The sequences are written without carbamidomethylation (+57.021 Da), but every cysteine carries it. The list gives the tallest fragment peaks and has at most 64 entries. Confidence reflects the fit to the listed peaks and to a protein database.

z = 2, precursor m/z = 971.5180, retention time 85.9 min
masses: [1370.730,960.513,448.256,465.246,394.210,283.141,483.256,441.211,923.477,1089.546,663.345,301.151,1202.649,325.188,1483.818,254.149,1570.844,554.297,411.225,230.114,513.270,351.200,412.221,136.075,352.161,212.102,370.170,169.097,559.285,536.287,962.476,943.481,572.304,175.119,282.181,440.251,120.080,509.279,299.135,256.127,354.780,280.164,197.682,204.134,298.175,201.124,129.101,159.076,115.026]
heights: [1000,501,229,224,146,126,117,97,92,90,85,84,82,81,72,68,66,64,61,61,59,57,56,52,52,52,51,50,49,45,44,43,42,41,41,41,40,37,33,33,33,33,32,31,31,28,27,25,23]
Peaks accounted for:
120.080: F immonium
129.101: y1-H2O
159.076: AS internal
169.097: PA internal
201.124: SL internal
204.134: y2
212.102: b3-H2O
230.114: b3
280.164: SLP-H2O internal
282.181: LPA internal
283.141: b4-H2O
298.175: SLP internal
301.151: b4
351.200: y3
411.225: PALE internal
441.211: b6-H2O
448.256: y4
513.270: PSLSQ internal
554.297: b7-H2O
559.285: y5-NH3
572.304: b7
663.345: y6
943.481: y9-NH3
960.513: y9
1089.546: y10
1202.649: y11
1370.730: y13
1483.818: y14
1570.844: y15
Best candidate: AASAASLPALEPSLSQPFGK, high
Modifications: none; Precursor error: +0.4 ppm; Share of listed intensity explained: 71%; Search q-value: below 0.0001; Protein: Eukaryotic translation initiation factor, putative (TGME49_257350, A0A125YZL1); Location: 384-403; Observed mass: 1941.021 Da

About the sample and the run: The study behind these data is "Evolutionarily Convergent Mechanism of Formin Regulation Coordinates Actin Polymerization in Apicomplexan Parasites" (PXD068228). The analysed material came from Toxoplasma gondii ME49. Sample details: strain: ME49; extract: in-gel tryptic digest. The proteins underwent trypsin digestion. Source instrument: Orbitrap Eclipse.